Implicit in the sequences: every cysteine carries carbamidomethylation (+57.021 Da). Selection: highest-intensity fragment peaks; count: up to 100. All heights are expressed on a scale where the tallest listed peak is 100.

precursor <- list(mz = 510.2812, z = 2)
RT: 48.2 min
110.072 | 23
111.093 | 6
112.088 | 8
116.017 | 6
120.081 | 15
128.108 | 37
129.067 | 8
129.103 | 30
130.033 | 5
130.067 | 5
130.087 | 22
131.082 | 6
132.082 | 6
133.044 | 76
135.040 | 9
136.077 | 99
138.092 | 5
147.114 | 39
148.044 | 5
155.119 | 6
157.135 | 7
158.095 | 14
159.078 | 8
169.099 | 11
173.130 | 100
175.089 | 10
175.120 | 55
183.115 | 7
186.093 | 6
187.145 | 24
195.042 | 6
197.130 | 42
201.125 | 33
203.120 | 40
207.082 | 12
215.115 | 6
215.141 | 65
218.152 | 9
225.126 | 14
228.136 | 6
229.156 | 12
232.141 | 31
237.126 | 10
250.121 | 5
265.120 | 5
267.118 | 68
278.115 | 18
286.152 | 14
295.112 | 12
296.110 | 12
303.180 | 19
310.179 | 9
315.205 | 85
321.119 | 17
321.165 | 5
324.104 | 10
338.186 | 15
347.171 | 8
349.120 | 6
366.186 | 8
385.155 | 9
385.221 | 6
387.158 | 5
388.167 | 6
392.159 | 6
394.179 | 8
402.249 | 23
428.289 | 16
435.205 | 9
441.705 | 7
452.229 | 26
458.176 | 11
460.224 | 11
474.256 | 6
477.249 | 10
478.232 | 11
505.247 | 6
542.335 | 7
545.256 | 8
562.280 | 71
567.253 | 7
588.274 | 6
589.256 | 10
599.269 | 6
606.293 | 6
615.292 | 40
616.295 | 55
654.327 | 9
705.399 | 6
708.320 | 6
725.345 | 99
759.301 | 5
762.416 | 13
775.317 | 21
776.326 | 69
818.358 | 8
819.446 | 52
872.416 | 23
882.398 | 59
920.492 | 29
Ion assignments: 147.114 y1 +K, 218.152 y2 +A, 315.205 y3 +P, 428.289 y4 +L, 542.335 y5 +N, 705.399 y6 +Y, 762.416 y7 +G, 819.446 y8 +G, 920.492 y9 +T, 201.125 b2 +VT, 478.232 b5 +GGY, 129.103 y1-H2O, 130.087 y1-NH3, 183.115 b2-H2O, 460.224 b5-H2O, 173.130 a2, 278.115 internal GGY, 392.159 internal GGYN, 136.077 imm(Y)
Candidate: VTGGYNLPAK (prob. 99%)
Modifications: none
Calculated mass: 1018.5447 Da
Precursor mass error: +3.0 ppm
Backbone bonds with an ion: 9 of 9
Neutral mass: 1018.548 Da
Order not shown by the fragments: none

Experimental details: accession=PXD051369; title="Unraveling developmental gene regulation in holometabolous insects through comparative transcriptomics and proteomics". Sample species: Bombyx mori. Conditions of this sample: material: whole animal; time: egg, freshly laid (white); stage: egg. Protease used: trypsin. Instrument: Orbitrap Exploris 480, HCD.